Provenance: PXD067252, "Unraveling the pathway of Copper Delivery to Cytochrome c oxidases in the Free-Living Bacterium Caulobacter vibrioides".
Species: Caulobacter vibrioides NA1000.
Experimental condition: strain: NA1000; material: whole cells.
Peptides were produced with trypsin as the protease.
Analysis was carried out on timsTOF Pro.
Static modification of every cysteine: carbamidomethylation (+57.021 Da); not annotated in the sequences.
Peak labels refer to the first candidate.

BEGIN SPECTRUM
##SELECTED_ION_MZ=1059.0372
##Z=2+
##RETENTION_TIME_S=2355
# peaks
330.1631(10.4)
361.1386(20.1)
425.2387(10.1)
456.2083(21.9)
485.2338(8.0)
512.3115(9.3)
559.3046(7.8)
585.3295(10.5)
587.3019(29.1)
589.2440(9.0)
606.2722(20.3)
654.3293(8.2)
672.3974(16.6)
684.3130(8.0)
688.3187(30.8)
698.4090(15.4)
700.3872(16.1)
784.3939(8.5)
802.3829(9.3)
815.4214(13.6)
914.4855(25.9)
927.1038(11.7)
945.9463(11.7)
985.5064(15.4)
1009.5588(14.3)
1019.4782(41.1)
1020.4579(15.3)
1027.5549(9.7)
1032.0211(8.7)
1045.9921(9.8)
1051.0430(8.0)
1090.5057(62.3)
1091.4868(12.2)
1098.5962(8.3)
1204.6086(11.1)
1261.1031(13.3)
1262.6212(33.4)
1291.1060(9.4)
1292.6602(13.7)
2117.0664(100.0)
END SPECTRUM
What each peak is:
y6: 606.2722
y10: 1019.4782
y11: 1090.5057
y19^2: 945.9463
b6: 587.3019
b7: 700.3872
b8: 815.4214
b9: 914.4855
b10: 1027.5549
b11: 1098.5962
y3-17: 330.1631
y6-17: 589.2440
b4-18: 425.2387
b10-18: 1009.5588
a6: 559.3046
precursor: 2117.0664
Top candidate: IISESGLN[+0.9840]VIAANDLSDGAEK
Probability: 90%
Not ruled out: none close
Monoisotopic mass: 2116.0536 Da | Precursor mass error: +3.0 ppm | Explained intensity: 54% | Taxon: Caulobacter vibrioides | Observed mass: 2116.060 Da | Order taken from the database: S3-G6, A12-L15, S16-K21